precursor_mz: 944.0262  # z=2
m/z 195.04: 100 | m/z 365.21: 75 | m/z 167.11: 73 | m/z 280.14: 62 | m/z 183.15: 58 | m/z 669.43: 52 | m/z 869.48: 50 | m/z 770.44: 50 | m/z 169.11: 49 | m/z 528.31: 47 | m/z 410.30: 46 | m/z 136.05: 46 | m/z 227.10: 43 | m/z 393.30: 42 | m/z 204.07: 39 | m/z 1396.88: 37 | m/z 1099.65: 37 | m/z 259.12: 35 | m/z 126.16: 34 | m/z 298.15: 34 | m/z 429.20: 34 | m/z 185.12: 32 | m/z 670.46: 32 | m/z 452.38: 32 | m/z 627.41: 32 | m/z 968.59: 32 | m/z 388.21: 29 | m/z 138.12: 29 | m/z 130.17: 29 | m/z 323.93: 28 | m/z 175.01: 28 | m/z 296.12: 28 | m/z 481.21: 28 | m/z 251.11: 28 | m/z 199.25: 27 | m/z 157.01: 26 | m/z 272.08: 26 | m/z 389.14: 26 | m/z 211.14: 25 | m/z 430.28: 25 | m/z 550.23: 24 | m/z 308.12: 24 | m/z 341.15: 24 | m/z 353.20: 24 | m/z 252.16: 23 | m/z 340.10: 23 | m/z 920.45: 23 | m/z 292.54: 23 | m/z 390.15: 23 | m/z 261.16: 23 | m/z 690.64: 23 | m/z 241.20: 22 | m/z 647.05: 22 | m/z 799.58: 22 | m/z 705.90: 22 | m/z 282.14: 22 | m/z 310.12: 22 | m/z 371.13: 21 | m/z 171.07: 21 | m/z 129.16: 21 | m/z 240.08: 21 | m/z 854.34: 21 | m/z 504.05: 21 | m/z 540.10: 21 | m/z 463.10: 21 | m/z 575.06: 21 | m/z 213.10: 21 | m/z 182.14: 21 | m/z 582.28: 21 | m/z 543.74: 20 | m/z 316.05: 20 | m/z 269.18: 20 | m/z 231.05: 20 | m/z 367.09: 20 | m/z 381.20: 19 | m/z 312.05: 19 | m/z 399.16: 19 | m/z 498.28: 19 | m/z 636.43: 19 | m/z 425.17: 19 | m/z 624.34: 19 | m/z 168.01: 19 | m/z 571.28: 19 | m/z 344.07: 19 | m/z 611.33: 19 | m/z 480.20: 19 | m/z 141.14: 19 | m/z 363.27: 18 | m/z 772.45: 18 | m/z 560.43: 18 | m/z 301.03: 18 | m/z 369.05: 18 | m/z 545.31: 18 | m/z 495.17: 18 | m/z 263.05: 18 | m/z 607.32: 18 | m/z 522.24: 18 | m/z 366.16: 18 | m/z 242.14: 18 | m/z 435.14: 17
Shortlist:
- LS[+79.9663]PLPSLMVVTPLAQIK (confidence 0.99)
Modifications: phosphorylation on S2; Elemental formula: C84H148N19O25PS; Calculated monoisotopic mass: 1886.0352 Da
Assigned peaks:
* 129.16 = y1-H2O+
* 183.15 = b2-H3PO4+
* 263.05 = b2-H2O+
* 280.14 = b3-H3PO4+
* 388.21 = y3+
* 393.30 = b4-H3PO4+
* 669.43 = y6+
* 770.44 = y7+
* 869.48 = y8+
* 920.45 = b9-H3PO4+
* 968.59 = y9+
* 1099.65 = y10+
* 1396.88 = y13+

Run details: The sample is from Mus musculus. Tandem mass spectra were obtained on Orbitrap Fusion Lumos. The fragment scans are low resolution (about ±0.5 m/z).